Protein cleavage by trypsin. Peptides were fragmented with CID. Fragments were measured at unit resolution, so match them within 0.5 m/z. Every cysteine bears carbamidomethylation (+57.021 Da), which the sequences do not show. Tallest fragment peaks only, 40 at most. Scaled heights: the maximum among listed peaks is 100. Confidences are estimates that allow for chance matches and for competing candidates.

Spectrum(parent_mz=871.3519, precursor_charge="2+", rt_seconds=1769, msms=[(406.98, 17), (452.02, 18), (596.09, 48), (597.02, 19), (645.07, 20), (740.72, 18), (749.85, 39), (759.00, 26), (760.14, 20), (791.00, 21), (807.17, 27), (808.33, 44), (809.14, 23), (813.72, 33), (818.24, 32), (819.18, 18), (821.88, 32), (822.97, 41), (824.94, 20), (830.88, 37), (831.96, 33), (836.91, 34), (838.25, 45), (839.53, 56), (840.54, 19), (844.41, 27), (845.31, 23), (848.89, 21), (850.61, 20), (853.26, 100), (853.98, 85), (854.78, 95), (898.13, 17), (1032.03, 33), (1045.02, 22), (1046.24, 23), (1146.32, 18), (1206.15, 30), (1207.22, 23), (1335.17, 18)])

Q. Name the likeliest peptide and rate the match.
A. {"NEYESSGSEYGSGYGR": 0.99}

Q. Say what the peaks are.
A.
b3 406.98
y4 452.02
y6 596.09
y6 13C 597.02
y14-H2O^2+ 740.72
y14^2+ or b7-NH3 749.85
y7 759.00
b8 853.98
y10 1032.03
b10 1146.32
y12 1206.15
y12 13C 1207.22
y13 1335.17

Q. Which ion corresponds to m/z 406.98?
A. You are looking at b3 at m/z 406.98, which corresponds to the first 3 residues (NEY), charge 1+.

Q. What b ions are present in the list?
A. b3, b8 and b10.